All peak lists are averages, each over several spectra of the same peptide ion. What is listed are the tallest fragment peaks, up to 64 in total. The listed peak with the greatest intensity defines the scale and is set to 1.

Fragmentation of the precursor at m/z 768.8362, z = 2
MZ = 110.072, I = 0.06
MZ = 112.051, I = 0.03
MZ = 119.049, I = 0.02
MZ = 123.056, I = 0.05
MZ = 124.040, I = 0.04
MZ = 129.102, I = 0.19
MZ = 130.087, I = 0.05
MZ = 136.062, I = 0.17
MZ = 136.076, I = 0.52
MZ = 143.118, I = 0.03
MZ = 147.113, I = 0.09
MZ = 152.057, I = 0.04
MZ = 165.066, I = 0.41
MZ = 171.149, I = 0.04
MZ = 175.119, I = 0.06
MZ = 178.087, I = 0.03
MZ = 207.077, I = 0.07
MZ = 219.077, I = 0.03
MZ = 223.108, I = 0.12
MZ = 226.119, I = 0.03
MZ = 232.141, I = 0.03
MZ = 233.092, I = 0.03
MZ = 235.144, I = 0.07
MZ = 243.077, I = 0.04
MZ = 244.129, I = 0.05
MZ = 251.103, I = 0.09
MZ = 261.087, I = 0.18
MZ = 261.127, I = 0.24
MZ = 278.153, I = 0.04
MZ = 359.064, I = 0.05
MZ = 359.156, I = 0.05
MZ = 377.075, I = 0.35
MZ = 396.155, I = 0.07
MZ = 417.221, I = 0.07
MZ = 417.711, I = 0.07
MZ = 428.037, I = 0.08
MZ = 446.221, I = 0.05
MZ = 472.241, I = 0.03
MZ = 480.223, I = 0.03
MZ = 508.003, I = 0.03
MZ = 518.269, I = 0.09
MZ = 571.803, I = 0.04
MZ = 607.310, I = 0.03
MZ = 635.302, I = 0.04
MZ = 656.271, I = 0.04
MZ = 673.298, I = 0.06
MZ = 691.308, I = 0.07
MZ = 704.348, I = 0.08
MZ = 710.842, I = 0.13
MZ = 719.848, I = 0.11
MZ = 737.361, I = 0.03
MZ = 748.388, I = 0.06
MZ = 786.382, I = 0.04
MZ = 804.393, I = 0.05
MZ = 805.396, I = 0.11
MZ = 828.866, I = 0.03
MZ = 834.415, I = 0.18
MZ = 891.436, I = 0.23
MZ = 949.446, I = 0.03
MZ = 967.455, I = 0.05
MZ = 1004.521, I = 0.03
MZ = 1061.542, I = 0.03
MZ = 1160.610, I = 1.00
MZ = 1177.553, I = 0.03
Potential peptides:
1. KDDLYLS[Phospho]SEQMK, 0.55
2. KDDLYLSS[Phospho]EQMK, 0.45
Same sequence; the site is what is uncertain.
Organism: Escherichia coli
Fragment annotation (first sequence):
MZ = 110.072, I = 0.06, ion = ?
MZ = 112.051, I = 0.03, ion = ?
MZ = 119.049, I = 0.02, ion = ?
MZ = 123.056, I = 0.05, ion = ?
MZ = 124.040, I = 0.04, ion = ?
MZ = 129.102, I = 0.19, ion = y1-H2O
MZ = 130.087, I = 0.05, ion = y1-NH3
MZ = 136.062, I = 0.17, ion = ?
MZ = 136.076, I = 0.52, ion = Y immonium
MZ = 143.118, I = 0.03, ion = ?
MZ = 147.113, I = 0.09, ion = y1
MZ = 152.057, I = 0.04, ion = ?
MZ = 165.066, I = 0.41, ion = ?
MZ = 171.149, I = 0.04, ion = ?
MZ = 175.119, I = 0.06, ion = ?
MZ = 178.087, I = 0.03, ion = ?
MZ = 207.077, I = 0.07, ion = ?
MZ = 219.077, I = 0.03, ion = ?
MZ = 223.108, I = 0.12, ion = ?
MZ = 226.119, I = 0.03, ion = b2-H2O
MZ = 232.141, I = 0.03, ion = ?
MZ = 233.092, I = 0.03, ion = ?
MZ = 235.144, I = 0.07, ion = ?
MZ = 243.077, I = 0.04, ion = ?
MZ = 244.129, I = 0.05, ion = b2
MZ = 251.103, I = 0.09, ion = ?
MZ = 261.087, I = 0.18, ion = ?
MZ = 261.127, I = 0.24, ion = y2-NH3
MZ = 278.153, I = 0.04, ion = y2
MZ = 359.064, I = 0.05, ion = ?
MZ = 359.156, I = 0.05, ion = b3
MZ = 377.075, I = 0.35, ion = ?
MZ = 396.155, I = 0.07, ion = ?
MZ = 417.221, I = 0.07, ion = ?
MZ = 417.711, I = 0.07, ion = ?
MZ = 428.037, I = 0.08, ion = ?
MZ = 446.221, I = 0.05, ion = ?
MZ = 472.241, I = 0.03, ion = b4
MZ = 480.223, I = 0.03, ion = ?
MZ = 508.003, I = 0.03, ion = ?
MZ = 518.269, I = 0.09, ion = ?
MZ = 571.803, I = 0.04, ion = ?
MZ = 607.310, I = 0.03, ion = a5
MZ = 635.302, I = 0.04, ion = b5
MZ = 656.271, I = 0.04, ion = ?
MZ = 673.298, I = 0.06, ion = ?
MZ = 691.308, I = 0.07, ion = y6-H3PO4
MZ = 704.348, I = 0.08, ion = ?
MZ = 710.842, I = 0.13, ion = ?
MZ = 719.848, I = 0.11, ion = precursor-H3PO4 2+
MZ = 737.361, I = 0.03, ion = ?
MZ = 748.388, I = 0.06, ion = b6
MZ = 786.382, I = 0.04, ion = ?
MZ = 804.393, I = 0.05, ion = y7-H3PO4
MZ = 805.396, I = 0.11, ion = ?
MZ = 828.866, I = 0.03, ion = ?
MZ = 834.415, I = 0.18, ion = ?
MZ = 891.436, I = 0.23, ion = ?
MZ = 949.446, I = 0.03, ion = ?
MZ = 967.455, I = 0.05, ion = y8-H3PO4
MZ = 1004.521, I = 0.03, ion = ?
MZ = 1061.542, I = 0.03, ion = ?
MZ = 1160.610, I = 1.00, ion = ?
MZ = 1177.553, I = 0.03, ion = ?

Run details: This one is from Escherichia coli. Fragmentation mode: HCD.